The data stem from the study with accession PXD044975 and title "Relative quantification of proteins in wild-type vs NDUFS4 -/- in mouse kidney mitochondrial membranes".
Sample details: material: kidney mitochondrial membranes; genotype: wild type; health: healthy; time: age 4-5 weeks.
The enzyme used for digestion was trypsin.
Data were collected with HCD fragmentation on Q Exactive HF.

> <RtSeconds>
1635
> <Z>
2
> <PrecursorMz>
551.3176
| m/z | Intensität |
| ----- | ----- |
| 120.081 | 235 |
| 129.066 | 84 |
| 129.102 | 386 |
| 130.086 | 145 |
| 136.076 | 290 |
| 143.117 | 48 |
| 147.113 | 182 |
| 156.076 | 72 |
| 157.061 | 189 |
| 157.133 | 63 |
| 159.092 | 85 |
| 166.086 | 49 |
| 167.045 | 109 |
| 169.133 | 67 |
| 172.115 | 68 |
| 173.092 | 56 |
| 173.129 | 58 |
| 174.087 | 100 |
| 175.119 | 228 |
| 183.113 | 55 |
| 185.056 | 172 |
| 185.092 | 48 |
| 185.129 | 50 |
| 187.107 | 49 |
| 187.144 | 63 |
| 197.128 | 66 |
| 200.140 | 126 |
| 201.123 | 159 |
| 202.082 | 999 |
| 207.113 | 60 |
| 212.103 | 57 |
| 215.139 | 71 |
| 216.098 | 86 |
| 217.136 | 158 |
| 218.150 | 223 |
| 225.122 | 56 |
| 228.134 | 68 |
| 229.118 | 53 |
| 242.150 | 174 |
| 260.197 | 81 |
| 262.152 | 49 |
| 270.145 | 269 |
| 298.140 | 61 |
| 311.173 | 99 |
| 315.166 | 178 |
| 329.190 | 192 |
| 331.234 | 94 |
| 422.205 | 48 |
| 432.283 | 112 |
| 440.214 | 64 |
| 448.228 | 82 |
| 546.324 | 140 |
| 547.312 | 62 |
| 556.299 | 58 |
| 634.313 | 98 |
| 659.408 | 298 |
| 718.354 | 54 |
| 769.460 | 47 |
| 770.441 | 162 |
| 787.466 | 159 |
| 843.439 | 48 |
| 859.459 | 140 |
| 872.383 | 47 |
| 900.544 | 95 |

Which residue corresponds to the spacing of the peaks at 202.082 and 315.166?
Spacing 113.084 -> leucine or isoleucine (L/I), residue mass 113.084.

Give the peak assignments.
ion	m/z
y1	147.113
y2	218.150
y3	331.234
y4	432.283
y5	546.324
y6	659.408
y7	787.466
y8	900.544
b2	202.082
b3	315.166
y1-H2O	129.102
y1-NH3	130.086
y2-H2O	200.140
y2-NH3	201.123
y7-H2O	769.460
y7-NH3	770.441
b2-NH3	185.056
b3-NH3	298.140
a2	174.087
internal IA-CO	157.133
internal IA	185.129
internal TI-CO	187.144
internal TI-H2O	197.128
internal TI	215.139
internal NT	216.098
internal NI	228.134
internal IQ	242.150

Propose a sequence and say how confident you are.
SNIQLNTIAK
ID confidence: confident

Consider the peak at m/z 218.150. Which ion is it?
Peak m/z 218.150 -> y2: the last 2 residues (AK), charge 1+.

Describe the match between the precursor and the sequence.
The m/z calculates to 551.3168, so the error is +1.5 ppm.

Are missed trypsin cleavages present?
No site was missed.

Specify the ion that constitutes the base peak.
The peak at m/z 202.082 is the ion b2, which here means the first 2 residues (SN), charge 1+.